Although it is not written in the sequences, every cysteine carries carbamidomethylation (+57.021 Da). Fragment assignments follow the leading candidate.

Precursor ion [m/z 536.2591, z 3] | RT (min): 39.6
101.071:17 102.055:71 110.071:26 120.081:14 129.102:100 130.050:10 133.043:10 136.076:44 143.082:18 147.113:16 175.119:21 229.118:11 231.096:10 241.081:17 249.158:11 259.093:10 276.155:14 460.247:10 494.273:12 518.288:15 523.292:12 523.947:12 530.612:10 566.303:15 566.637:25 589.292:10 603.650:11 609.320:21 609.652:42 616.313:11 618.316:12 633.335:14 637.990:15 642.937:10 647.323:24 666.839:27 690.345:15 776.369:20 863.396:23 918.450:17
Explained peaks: 101.071 [Q immonium] | 102.055 [E immonium] | 129.102 [y1-18] | 147.113 [y1] | 276.155 [y2] | 518.288 [y4] | 616.313 [b5] | 647.323 [y5] | 776.369 [y6] | 863.396 [y7]
Sequences that fit:
* KIMENQSEELEEK 0.99
Mods: none
Chemical formula: C66H111N17O27S
Theoretical neutral mass: 1605.7556 Da
Precursor mass error: -0.1 ppm
Backbone bonds with an ion: 7 of 12
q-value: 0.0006
Precursor neutral mass: 1605.755 Da
Residues whose order the peaks leave open: K1-N5, L10-E11

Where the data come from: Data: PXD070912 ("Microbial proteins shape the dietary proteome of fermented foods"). The sample: material: tempeh; extract: SDS lysate, S-Trap tryptic peptides. Peptides were generated by digestion with trypsin. Instrument: Orbitrap Exploris 480; fragmentation: HCD.